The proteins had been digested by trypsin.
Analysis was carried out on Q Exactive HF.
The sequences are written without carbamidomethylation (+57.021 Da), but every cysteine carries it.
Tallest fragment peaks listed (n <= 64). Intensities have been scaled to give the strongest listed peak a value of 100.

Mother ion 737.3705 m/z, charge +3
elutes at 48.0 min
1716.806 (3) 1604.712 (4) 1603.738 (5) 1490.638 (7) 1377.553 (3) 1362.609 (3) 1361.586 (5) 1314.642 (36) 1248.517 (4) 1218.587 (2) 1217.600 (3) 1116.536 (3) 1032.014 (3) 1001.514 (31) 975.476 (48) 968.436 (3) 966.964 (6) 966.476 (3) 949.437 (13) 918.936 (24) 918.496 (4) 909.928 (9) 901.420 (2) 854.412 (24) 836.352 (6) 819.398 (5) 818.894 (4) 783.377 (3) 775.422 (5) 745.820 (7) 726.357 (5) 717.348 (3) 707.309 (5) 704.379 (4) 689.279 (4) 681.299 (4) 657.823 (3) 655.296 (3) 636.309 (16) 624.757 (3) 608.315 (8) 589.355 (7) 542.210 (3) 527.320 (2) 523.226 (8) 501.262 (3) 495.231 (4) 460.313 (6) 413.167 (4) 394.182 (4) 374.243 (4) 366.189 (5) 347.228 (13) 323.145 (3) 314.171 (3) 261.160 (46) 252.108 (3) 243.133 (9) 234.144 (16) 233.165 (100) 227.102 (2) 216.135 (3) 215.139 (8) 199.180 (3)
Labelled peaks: none made
Top hit: none found
Observed mass: 2209.090 Da